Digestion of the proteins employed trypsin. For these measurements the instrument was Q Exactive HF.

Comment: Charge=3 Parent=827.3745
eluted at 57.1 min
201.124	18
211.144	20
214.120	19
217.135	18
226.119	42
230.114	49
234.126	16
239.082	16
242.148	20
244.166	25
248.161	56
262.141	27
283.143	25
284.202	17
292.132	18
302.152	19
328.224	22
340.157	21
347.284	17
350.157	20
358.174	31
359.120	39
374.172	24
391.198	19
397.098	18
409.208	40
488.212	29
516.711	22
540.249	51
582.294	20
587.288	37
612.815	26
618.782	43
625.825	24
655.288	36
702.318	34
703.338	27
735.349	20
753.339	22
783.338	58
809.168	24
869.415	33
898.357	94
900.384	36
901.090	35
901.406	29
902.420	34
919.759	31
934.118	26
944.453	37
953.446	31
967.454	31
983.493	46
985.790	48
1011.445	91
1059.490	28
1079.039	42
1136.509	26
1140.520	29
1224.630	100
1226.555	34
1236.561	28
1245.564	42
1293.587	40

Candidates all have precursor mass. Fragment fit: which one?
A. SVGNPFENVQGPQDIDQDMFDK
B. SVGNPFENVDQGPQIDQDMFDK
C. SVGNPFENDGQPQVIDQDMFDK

Candidate B: SVGNPFENVDQGPQIDQDMFDK. b and y ions with a match: 9 for A, 13 for B and 8 for C.

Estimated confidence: very strong
Fragment annotation:
226.12 → b3-H2O
262.14 → y2
283.14 → QGP internal
340.16 → b4-H2O
358.17 → b4
359.12 → DQD internal
374.17 → PFE internal
391.20 → y3-H2O
409.21 → y3
540.25 → y4
582.29 → PQIDQ internal
587.29 → PFENV internal
618.78 → y10^2
655.29 → y5
702.32 → y12-H2O^2
783.34 → y6
898.36 → y7
944.45 → b9
1011.45 → y8
1059.49 → b10
1226.56 → b12-H2O
1236.56 → y10
1293.59 → y11